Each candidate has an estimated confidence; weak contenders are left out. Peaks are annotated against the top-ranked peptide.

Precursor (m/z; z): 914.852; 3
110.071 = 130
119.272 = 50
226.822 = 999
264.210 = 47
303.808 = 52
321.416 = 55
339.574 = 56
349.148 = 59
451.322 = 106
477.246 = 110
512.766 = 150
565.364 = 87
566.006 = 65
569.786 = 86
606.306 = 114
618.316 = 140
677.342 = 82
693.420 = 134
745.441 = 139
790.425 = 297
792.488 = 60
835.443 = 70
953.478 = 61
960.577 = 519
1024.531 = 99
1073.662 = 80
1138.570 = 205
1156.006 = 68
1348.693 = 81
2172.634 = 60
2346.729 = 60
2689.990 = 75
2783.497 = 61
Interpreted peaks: y6+ at 960.577; b5+ at 790.425; b8+ at 1138.570; y3+ at 693.420; immonium H at 110.071; b3+ at 606.306; y1+ at 451.322; b7+ at 1024.531; y2+ at 565.364; b4+ at 677.342; b10+ at 1348.693; y7+ at 1073.662; b13++ at 835.443; b6+ at 953.478; y4+ at 792.488; internal YAN at 349.148
Peptide: [TMTpro]-DADAIYANPLLAHLPAVQNK[TMTpro]
Reliability: almost certain
Modifications: a TMTpro tag on the N-terminus and a TMTpro tag on K20
Theoretical neutral mass: 2741.5361 Da
Intensity explained: 49%
Bond coverage: 13 of 19
Observed mass: 2741.534 Da

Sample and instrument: The enzyme used for digestion was trypsin. Acquisition instrument: Orbitrap Fusion Lumos.